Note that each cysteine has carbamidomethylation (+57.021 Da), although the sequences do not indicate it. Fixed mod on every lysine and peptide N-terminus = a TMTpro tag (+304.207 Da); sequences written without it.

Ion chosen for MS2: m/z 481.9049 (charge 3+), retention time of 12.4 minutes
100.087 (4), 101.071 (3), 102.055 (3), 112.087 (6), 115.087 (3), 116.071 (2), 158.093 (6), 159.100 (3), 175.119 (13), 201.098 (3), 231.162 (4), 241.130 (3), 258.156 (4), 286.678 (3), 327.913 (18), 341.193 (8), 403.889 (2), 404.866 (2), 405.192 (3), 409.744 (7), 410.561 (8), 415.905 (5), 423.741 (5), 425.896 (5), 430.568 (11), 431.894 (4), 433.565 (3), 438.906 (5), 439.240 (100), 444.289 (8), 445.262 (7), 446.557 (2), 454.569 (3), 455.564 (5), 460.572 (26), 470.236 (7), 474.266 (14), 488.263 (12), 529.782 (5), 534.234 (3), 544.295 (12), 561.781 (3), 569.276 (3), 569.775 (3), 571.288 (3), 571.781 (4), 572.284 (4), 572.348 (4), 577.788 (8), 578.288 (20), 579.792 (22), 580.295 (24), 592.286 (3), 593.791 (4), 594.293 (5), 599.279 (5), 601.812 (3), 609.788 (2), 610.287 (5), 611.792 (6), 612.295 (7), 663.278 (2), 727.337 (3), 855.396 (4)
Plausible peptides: {"RQQEEM(ox)M(ox)R": "90%"}
Mods: oxidation on M6 and oxidation on M7
Molecular formula: C50[13C]7H99N17[15N]2O20S2
Theoretical neutral mass: 1442.6931 Da
Share of listed intensity explained: 20%
Bond coverage: 5 of 7
Source protein: Non-POU domain-containing octamer-binding protein (NONO, Q15233)
Residues: 357-364
Organism: Homo sapiens
Annotation: 101.071 [imm(Q)], 102.055 [imm(E)], 112.087 [imm(R-NH3)], 158.093 [y1-NH3], 175.119 [y1], 231.162 [b1(2+)], 258.156 [y2-CH4SO], 286.678 [b2-NH3(2+)], 405.192 [y3-CH4SO], 423.741 [b4(2+)], 460.572 [parent-CH4SO(3+)], 488.263 [b5(2+)], 534.234 [y4-CH4SO], 561.781 [b6(2+)], 572.348 [b2-NH3], 663.278 [y5-CH4SO]

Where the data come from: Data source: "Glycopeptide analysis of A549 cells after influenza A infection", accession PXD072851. Host proteins cross-linked to influenza A haemagglutinin were knocked down by siRNA in A549 cells, and the effect on the host proteome and on haemagglutinin glycosylation after infection was measured. Full proteome and glycopeptide-enriched samples were TMT-labelled, pooled and pre-fractionated before LC-MS/MS; these runs are full-proteome fractions of one TMT set. Recorded for this sample: organism: Homo sapiens; influenza A virus; strain: A549; material: cells; fraction: F14. Proteins were cut into peptides with trypsin. Precursors were fragmented using HCD.